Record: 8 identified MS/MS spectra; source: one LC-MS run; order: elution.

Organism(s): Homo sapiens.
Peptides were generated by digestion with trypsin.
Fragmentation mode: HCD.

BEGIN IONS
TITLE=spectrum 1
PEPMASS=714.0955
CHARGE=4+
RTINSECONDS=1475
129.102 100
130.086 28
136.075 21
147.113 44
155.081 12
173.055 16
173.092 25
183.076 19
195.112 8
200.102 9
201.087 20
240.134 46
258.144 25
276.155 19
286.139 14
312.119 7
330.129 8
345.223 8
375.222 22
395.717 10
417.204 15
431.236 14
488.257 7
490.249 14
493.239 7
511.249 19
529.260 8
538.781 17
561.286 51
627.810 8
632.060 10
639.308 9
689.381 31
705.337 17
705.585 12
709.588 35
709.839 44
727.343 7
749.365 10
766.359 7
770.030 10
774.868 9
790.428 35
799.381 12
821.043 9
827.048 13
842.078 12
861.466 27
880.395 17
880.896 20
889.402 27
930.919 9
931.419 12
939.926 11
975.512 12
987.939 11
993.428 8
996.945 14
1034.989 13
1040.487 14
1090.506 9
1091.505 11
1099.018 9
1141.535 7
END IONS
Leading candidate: EAEKAQQSYERLDNDTNATKADVEK (prob. 0.99)
Precursor error: +3.7 ppm | Matched intensity: 79% | Measured neutral mass: 2852.353 Da
Fragment ions: 129.102 y1-H2O; 561.286 y5; 709.839 precursor-NH3^4; 147.113 y1; 709.588 precursor-H2O^4; 790.428 y7; 689.381 y6; 130.086 y1-NH3; 889.402 b15^2; 861.466 y8; 258.144 y2-H2O; 173.092 a2; 375.222 y3; 136.075 imm(Y); 880.896 b15-NH3^2; 201.087 b2; 276.155 y2; 183.076 b2-H2O; 511.249 b5-H2O; 880.395 b15-H2O^2; 538.781 y10^2; 286.139 internal ADV; 431.236 y8^2; 996.945 b17^2; 490.249 y4; 1034.989 y18^2; 827.048 b22^3; 975.512 y9; 931.419 b16-NH3^2; 799.381 y21^3; 842.078 y22^3; 987.939 b17-H2O^2; 939.926 b16^2; 395.717 y7^2; 200.102 internal AQ; 930.919 b16-H2O^2; 1099.018 y19^2; 1090.506 y19-NH3^2; 639.308 b6-H2O; 774.868 b13^2; 529.260 b5; 330.129 b3; 766.359 b13-NH3^2; 488.257 y9^2; 312.119 b3-H2O

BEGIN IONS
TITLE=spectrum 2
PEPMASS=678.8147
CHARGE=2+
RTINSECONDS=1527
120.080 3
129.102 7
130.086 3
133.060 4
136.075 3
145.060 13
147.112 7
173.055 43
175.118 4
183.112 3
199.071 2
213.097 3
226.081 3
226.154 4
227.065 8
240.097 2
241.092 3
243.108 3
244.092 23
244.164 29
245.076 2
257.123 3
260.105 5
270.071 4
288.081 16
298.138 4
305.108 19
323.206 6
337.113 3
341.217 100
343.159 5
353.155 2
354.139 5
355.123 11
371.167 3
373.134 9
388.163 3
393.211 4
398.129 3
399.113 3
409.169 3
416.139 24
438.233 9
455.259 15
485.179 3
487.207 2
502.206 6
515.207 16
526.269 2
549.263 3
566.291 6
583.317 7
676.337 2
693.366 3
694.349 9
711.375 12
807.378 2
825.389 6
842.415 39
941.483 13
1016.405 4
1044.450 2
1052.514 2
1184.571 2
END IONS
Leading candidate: [+43.0058]-EDQVMQQNPPK (prob. 0.99)
Precursor error: +0.7 ppm | Matched intensity: 79% | Measured neutral mass: 1355.615 Da
Fragment ions: 341.217 y3; 173.055 b1; 842.415 y7; 244.164 y2; 416.139 b3; 244.092 internal DQ; 515.207 b4; 288.081 b2; 455.259 y4; 941.483 y8; 145.060 a1; 711.375 y6; 438.233 y4-NH3; 694.349 y6-NH3; 583.317 y5; 129.102 y1-H2O; 147.112 y1; 566.291 y5-NH3; 825.389 y7-NH3; 323.206 y3-H2O; 502.206 internal MQQN; 343.159 internal DQV; 260.105 internal MQ; 226.154 y2-H2O; 270.071 b2-H2O; 1016.405 b8; 388.163 internal MQQ; 243.108 internal QN; 257.123 internal QQ; 399.113 b3-NH3; 371.167 internal QQN; 398.129 b3-H2O; 130.086 y1-NH3; 1184.571 y10; 1052.514 y9-NH3

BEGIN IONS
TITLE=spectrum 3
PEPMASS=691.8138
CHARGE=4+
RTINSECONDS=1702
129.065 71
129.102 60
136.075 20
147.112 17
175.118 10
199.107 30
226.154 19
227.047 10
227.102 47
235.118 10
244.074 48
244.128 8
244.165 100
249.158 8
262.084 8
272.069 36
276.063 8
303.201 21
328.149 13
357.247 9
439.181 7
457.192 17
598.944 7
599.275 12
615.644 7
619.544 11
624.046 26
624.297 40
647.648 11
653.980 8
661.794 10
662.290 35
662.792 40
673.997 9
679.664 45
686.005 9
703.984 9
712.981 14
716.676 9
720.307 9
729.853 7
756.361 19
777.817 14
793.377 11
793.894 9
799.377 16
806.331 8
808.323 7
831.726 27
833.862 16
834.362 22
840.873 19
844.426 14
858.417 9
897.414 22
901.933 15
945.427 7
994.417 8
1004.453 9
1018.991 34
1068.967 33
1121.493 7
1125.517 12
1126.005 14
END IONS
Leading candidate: [-17.0265]-QC[+57.0215]PETEPHDTKEENSRDLEELPK (prob. 0.99)
Precursor error: -1.2 ppm | Matched intensity: 47% | Measured neutral mass: 2763.226 Da
Fragment ions: 244.165 y2; 129.102 y1-H2O; 244.074 a2; 679.664 y17^3; 624.297 y21^4 M+1; 272.069 b2; 1018.991 y17^2; 831.726 y21^3; 624.046 y21^4; 756.361 y19^3; 226.154 y2-H2O; 147.112 y1; 457.192 internal PETE; 799.377 y20^3; 901.933 y15^2; 844.426 y14^2; 328.149 internal PET; 1125.517 y19-NH3^2; 793.894 y13^2; 357.247 y3; 729.853 y12^2

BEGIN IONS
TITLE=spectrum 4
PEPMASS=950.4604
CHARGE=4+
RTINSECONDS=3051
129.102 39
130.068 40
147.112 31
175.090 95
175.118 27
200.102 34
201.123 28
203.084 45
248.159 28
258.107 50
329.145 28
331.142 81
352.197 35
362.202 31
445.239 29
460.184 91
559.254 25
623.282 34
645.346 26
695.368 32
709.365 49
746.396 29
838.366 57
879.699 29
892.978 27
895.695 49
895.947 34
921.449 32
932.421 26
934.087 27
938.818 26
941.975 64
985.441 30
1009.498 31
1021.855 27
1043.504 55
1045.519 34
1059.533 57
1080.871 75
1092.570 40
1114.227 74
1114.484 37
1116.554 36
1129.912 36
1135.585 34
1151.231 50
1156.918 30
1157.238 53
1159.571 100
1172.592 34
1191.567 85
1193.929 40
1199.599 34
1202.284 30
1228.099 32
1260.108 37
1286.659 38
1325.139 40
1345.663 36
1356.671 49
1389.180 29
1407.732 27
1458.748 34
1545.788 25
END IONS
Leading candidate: MAQEVLTHLKEHPDAWTRVDTILEFSQNM[+15.9949]NTK (prob. 0.90)
Precursor error: -10.0 ppm | Matched intensity: 54% | Measured neutral mass: 3797.812 Da
Fragment ions: 1159.571 y20-CH4SO^2; 175.090 a2; 460.184 b4; 1191.567 y20^2; 331.142 b3; 1080.871 y27^3; 838.366 y7; 1059.533 b27^3; 258.107 internal QE; 709.365 b12^2; 203.084 b2; 129.102 y1-H2O; 1286.659 b22^2; 1114.484 y9; 1260.108 y21^2; 352.197 internal LTH; 1199.599 y30^3; 200.102 internal AQ; 623.282 y5; 1228.099 y21-CH4SO^2; 1009.498 y25^3; 147.112 y1; 362.202 y3; 985.441 y8; 1156.918 y29^3; 445.239 y4-CH4SO; 329.145 internal AQE; 248.159 y2; 1407.732 b24^2; 938.818 b24^3; 559.254 b5

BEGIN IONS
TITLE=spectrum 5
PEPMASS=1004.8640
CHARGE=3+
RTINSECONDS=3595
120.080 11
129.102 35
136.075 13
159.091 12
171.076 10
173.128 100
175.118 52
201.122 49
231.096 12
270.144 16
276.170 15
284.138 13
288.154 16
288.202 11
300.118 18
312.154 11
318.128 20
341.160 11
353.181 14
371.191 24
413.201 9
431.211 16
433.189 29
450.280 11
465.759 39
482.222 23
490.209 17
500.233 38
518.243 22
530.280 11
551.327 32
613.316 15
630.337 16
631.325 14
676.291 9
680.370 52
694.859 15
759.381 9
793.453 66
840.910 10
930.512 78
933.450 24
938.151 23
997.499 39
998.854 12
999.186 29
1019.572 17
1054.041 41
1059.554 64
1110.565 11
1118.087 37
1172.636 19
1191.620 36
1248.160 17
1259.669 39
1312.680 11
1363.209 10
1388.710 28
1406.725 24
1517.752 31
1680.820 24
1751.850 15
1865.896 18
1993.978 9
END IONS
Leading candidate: SLSTELFKLKNAYEESLEHLETFKR (prob. 0.99)
Precursor error: +3.2 ppm | Matched intensity: 87% | Measured neutral mass: 3011.570 Da
Fragment ions: 173.128 a2; 930.512 y7; 793.453 y6; 1059.554 y8; 175.118 y1; 680.370 y5; 201.122 b2; 1054.041 y17^2; 465.759 y7^2; 997.499 y16^2; 1259.669 y10; 500.233 b5-H2O; 1118.087 y18^2; 1191.620 y19^2; 551.327 y4; 1517.752 y12; 999.186 precursor-NH3^3; 1388.710 y11; 1680.820 y13; 1406.725 y23^2; 933.450 y15^2; 371.191 b4-H2O; 938.151 y23^3; 518.243 b5; 318.128 internal STE; 1172.636 y9; 1865.896 y15; 300.118 internal STE-H2O; 1248.160 y20^2; 1019.572 b9; 431.211 internal LSTE; 270.144 b3-H2O; 288.154 b3; 630.337 y10^2; 613.316 b6-H2O; 276.170 y4^2; 1751.850 y14; 694.859 y11^2; 631.325 b6; 136.075 imm(Y); 231.096 internal TE; 998.854 precursor-H2O^3; 530.280 y8^2; 1110.565 b19^2; 120.080 imm(F); 1312.680 y21^2; 450.280 y3; 1363.209 y22^2; 840.910 y13^2; 759.381 y12^2; 1993.978 y16

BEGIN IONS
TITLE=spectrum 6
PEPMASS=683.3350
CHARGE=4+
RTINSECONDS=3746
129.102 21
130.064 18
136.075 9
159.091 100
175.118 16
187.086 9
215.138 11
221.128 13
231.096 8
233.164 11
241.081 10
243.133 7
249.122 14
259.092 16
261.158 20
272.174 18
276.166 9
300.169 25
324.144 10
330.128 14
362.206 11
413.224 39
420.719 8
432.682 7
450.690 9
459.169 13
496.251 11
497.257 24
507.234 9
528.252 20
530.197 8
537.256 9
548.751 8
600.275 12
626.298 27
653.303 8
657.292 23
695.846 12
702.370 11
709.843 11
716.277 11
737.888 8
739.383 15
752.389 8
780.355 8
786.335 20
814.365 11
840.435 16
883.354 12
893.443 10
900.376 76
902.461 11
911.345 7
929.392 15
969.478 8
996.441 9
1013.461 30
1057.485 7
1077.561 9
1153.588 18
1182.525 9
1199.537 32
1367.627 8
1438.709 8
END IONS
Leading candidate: [+43.0058]-GIWHNYDKTFLIWINEEDHTR (prob. 0.99)
Precursor error: +4.5 ppm | Matched intensity: 65% | Measured neutral mass: 2729.311 Da
Fragment ions: 159.091 imm(W); 900.376 y7; 413.224 y3; 1199.537 y9; 1013.461 y8; 300.169 internal IW; 657.292 y5; 528.252 y4; 786.335 y6; 261.158 internal FL; 272.174 internal IW-CO; 259.092 internal EE; 175.118 y1; 929.392 b7; 249.122 internal TF; 221.128 internal TF-CO; 600.275 y9^2; 883.354 y7-NH3; 709.843 b11^2; 814.365 b6; 233.164 internal FL-CO; 362.206 internal TFL; 324.144 internal WH; 241.081 internal EE-H2O; 136.075 imm(Y); 276.166 y2; 507.234 y8^2; 537.256 b4; 450.690 y7^2; 996.441 y8-NH3; 231.096 internal EE-CO; 530.197 internal HNYD; 653.303 b10^2; 1057.485 b8

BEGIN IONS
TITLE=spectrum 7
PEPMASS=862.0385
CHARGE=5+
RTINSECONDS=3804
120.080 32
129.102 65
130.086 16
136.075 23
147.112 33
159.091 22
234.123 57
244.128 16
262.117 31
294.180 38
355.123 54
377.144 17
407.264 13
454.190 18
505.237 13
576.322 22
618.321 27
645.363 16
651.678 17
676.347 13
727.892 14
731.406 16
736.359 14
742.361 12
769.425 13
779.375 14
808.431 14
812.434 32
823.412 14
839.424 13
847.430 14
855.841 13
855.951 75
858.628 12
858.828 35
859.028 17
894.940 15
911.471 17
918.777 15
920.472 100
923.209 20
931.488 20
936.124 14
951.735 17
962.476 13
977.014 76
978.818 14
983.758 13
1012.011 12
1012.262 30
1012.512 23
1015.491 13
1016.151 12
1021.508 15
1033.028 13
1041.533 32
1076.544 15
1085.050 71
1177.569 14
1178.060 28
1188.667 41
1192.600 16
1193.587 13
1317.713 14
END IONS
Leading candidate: NFDKILAEWKQKYEESQSELESSQKEARSLSTELFK (prob. 0.90)
Precursor error: +2.8 ppm | Matched intensity: 66% | Measured neutral mass: 4305.156 Da
Fragment ions: 920.472 y16^2; 977.014 y17^2; 855.951 y15^2; 1085.050 y19^2; 129.102 y1-H2O; 234.123 a2; 294.180 y2; 858.828 precursor-NH3^5 M+1; 147.112 y1; 120.080 imm(F); 812.434 y14^2; 1041.533 y18^2; 262.117 b2; 618.321 b5; 136.075 imm(Y); 576.322 y10^2; 159.091 imm(W); 931.488 b8; 651.678 y17^3; 377.144 b3; 859.028 precursor-NH3^5 M+2; 911.471 y16-H2O^2; 244.128 internal DK; 731.406 b6; 1192.600 y21^2; 130.086 y1-NH3; 1076.544 y19-NH3^2; 1177.569 b19^2; 847.430 y15-NH3^2; 407.264 y3; 1033.028 y18-NH3^2; 505.237 b4; 742.361 b18^3; 858.628 precursor-NH3^5

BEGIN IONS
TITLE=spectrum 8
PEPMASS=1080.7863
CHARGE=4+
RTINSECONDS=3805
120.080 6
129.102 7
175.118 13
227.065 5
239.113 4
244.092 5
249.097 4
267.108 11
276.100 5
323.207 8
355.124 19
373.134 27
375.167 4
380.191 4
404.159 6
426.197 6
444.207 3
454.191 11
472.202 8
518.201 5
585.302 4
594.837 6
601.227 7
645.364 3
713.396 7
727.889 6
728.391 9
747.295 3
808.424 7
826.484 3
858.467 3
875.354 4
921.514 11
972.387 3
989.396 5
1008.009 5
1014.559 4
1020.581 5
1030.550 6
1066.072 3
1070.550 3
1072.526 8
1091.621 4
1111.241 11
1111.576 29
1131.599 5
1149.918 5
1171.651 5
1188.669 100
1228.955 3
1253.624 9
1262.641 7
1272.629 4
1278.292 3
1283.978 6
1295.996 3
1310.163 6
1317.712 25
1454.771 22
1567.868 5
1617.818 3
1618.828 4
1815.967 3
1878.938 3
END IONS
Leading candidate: EDQVM[+15.9949]QQNPPKFDKIEDMAMLTFLHEPAVLYNLKDR (prob. 0.99)
Precursor error: +2.2 ppm | Matched intensity: 84% | Measured neutral mass: 4319.116 Da
Fragment ions: 1188.669 y10; 1111.576 y28^3 M+1; 373.134 b3; 1317.712 y11; 1454.771 y12; 355.124 b3-H2O; 175.118 y1; 267.108 internal HE; 454.191 b4-H2O; 1111.241 y28^3; 921.514 y7; 1253.624 y21^2; 728.391 y12^2 M+1; 323.207 internal PPK; 472.202 b4; 713.396 internal PPKFDK; 808.424 y6; 601.227 b5-H2O; 727.889 y12^2; 1310.163 y22^2; 1030.550 y17^2; 120.080 imm(F); 404.159 internal M[+15.9949]QQ; 594.837 y10^2; 518.201 internal M[+15.9949]QQN; 1131.599 y19^2; 1567.868 y13; 989.396 b8; 1171.651 y10-NH3; 1020.581 y8; 276.100 internal M[+15.9949]Q; 227.065 b2-H2O; 244.092 internal DQ; 875.354 b7; 585.302 internal PPKFD; 375.167 internal QVM[+15.9949]; 1091.621 y9; 239.113 internal HE-CO; 249.097 internal HE-H2O; 380.191 internal LHE; 747.295 b6; 1815.967 y15; 645.364 y5; 1066.072 y18^2; 444.207 a4